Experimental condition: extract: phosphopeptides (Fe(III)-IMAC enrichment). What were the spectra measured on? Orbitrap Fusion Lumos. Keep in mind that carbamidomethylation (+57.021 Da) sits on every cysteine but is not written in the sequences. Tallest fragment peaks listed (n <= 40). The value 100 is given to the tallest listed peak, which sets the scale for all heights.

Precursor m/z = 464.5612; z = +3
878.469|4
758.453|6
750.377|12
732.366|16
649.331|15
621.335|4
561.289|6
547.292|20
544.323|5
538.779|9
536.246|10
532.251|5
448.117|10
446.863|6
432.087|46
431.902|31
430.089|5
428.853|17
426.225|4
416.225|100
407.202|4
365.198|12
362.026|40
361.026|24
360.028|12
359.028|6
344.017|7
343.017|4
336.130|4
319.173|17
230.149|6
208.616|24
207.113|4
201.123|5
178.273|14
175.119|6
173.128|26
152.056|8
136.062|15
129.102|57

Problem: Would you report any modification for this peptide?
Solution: Yes. What should be reported: phosphorylation on S3.

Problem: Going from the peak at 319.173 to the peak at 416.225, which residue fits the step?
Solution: A difference of 97.052 is observed; it matches proline (P), residue mass 97.053.

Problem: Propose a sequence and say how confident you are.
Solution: SLS(ph)HELTKPSGR, very likely

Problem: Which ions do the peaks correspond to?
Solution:
ion	m/z
y4+	416.225
precursor-H3PO4+++	431.902
a2+	173.128
y4++	208.616
y10-H3PO4++	547.292
y3+	319.173
b6-H3PO4+	649.331
b7-H3PO4+	750.377
b5-H3PO4+	536.246
y1+	175.119
y7+	758.453
int. TK	230.149
b2+	201.123
y5+	544.323
b8-H3PO4+	878.469
b4-H3PO4+	407.202